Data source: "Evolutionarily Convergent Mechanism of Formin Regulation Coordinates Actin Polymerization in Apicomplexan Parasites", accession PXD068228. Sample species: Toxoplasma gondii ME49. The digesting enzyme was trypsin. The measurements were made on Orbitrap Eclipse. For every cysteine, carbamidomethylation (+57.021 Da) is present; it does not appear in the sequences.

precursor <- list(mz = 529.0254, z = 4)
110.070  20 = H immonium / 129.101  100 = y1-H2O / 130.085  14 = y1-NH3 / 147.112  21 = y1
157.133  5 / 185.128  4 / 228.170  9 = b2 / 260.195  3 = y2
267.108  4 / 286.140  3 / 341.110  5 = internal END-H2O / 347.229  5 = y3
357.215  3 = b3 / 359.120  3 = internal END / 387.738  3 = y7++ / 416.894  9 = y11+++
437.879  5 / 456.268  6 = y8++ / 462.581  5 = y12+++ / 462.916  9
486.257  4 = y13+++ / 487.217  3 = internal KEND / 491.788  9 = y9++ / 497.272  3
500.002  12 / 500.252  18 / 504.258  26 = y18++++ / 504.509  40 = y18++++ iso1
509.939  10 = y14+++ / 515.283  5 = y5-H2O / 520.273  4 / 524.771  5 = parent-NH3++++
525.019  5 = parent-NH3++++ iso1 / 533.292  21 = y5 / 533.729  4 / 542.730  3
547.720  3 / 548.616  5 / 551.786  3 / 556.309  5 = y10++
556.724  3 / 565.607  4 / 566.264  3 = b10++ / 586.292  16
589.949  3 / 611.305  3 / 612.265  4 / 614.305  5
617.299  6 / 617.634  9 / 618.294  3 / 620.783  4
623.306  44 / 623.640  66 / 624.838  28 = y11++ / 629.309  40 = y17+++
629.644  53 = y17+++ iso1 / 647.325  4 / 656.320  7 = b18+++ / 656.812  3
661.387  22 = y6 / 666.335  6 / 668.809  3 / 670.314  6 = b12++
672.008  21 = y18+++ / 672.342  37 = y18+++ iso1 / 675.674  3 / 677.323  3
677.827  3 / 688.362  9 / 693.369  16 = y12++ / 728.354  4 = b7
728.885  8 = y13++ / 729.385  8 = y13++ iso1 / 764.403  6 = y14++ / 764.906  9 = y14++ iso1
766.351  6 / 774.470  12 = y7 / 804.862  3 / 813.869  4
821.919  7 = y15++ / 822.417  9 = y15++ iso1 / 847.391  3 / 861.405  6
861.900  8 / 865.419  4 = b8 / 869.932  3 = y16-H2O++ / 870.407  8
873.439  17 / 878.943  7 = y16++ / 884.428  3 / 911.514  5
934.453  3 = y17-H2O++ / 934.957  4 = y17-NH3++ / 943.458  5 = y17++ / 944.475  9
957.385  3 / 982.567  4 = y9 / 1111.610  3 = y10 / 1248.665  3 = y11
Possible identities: {"VKENDAAHHEAHLKGESIK": "very strong, 99%"}
Mods: none
Elemental formula: C90H145N29O30
Monoisotopic mass: 2112.0712 Da
Precursor mass error: +0.6 ppm
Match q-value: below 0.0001
Species: Toxoplasma gondii
Precursor neutral mass: 2112.072 Da
Order not shown by the fragments: G15-E16